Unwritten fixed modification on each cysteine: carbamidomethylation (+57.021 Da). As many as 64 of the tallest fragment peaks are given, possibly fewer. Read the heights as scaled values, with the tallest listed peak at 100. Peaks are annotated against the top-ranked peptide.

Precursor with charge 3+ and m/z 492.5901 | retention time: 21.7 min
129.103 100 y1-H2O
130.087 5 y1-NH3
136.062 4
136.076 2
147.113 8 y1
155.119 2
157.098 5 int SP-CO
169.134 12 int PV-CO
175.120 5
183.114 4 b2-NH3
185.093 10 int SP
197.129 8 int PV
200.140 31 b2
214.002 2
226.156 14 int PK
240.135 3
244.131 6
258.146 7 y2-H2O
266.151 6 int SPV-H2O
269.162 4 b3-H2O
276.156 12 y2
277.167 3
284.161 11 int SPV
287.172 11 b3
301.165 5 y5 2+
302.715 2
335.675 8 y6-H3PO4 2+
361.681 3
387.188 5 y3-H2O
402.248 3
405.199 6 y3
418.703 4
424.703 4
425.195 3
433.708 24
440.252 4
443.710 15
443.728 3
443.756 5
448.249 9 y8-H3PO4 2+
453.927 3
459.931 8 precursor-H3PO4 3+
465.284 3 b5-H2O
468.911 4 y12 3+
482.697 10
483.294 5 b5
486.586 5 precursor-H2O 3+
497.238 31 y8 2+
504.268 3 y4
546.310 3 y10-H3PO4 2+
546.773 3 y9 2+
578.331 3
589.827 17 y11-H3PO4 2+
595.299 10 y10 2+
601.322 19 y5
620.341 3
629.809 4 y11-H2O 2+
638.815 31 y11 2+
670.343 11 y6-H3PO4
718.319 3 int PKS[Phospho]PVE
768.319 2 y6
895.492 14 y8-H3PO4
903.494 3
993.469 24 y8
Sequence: AKSPVPKS[Phospho]PVEEK
Confidence: 0.99
Runners-up: none close
Formula: C62H107N16O23P | Mass error: +3.5 ppm | Backbone bonds with an ion: 11 of 12 | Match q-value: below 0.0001 | Source protein: Neurofilament medium polypeptide (NEFM, P07197) | Residues: 613-625 | Precursor neutral mass: 1474.748 Da

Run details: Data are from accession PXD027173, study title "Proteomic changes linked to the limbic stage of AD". Organism of origin: Homo sapiens. Sample details: material: brain tissue, perirhinal cortex; clinical group: Alzheimer's disease (Braak stage III-IV); extract: Fe(III)-IMAC phosphopeptide enrichment. For digestion, trypsin was used. Instrument used: Q Exactive HF. Fragmentation used: HCD.